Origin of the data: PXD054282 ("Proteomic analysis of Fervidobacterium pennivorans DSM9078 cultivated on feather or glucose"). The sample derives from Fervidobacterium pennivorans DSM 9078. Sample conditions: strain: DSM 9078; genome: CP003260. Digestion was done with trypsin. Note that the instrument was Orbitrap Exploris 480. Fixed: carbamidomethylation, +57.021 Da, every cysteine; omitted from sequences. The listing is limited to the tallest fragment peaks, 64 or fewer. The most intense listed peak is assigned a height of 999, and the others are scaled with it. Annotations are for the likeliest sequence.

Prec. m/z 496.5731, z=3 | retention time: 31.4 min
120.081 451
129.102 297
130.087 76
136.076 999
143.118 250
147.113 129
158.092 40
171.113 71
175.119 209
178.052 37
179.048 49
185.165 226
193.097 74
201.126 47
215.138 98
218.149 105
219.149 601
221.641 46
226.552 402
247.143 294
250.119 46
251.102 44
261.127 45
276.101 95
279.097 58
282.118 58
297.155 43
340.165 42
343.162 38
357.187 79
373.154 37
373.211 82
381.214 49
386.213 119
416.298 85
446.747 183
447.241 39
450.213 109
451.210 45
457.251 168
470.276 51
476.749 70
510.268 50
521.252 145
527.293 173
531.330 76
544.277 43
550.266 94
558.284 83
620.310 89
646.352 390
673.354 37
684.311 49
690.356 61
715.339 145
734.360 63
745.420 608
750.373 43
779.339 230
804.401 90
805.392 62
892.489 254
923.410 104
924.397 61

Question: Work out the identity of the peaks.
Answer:
y(1) +R	175.12
y(3) +QM(ox)	450.21
y(4) +A	521.25
y(4)^2	261.13
y(5) +Y	684.31
b(4)	357.19
b(5) +I	470.28
b(6) +G	527.29
b(7) +Y	690.36
b(8) +N	804.40
y(1)-NH3	158.09
y(3)-CH4SO	386.21
y(4)-CH4SO	457.25
y(5)-CH4SO	620.31
y(6)-CH4SO	734.36
b(4)-NH3	340.17
b(6)-NH3	510.27
Y immonium	136.08

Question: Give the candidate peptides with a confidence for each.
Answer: KGGNIGYNYAQM(ox)R
Probability: 99%
Looks chimeric with: VFVDDIKR (2+, m/z 496.28): b(2) 247.14, y(3) 416.30, y(5) 646.35, y(6) 745.42, y(7) 892.49